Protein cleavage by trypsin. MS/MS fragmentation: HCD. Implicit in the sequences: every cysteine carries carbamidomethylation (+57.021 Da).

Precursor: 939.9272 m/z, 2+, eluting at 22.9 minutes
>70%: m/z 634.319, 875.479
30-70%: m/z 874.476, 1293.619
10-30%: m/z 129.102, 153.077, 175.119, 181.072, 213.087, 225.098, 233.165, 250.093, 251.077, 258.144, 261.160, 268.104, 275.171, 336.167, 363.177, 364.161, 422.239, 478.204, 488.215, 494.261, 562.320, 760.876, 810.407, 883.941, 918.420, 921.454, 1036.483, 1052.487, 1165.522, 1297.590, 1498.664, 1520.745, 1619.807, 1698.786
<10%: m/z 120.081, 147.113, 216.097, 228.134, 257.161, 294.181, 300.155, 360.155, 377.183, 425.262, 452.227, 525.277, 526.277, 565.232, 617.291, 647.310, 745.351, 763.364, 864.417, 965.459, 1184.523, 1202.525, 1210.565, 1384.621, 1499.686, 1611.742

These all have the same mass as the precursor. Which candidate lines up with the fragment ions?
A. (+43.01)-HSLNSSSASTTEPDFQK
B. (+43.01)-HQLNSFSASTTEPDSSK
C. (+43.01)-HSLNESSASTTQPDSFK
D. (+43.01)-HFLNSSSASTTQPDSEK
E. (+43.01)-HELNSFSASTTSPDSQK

A fits best. b and y ions matched to peaks: 16 for A, 3 for B, 8 for C, 3 for D and 4 for E.

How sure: near certain
Peak assignments: [(634.32, "y5"), (268.10, "b2"), (153.08, "a1"), (181.07, "b1"), (422.24, "y3"), (129.10, "y1-H2O"), (478.20, "b4-NH3"), (488.22, "int(PDFQ)"), (1498.66, "y14"), (1052.49, "y9"), (1297.59, "y12"), (250.09, "b2-H2O"), (275.17, "y2"), (258.14, "y2-NH3"), (1698.79, "y16"), (363.18, "b3-H2O"), (147.11, "y1"), (1210.57, "y11"), (1384.62, "y13"), (257.16, "y2-H2O"), (360.16, "int(PDF)"), (120.08, "immonium F"), (763.36, "y6"), (745.35, "y6-H2O"), (617.29, "y5-NH3"), (965.46, "y8"), (1611.74, "y15"), (565.23, "b5-NH3"), (864.42, "y7")]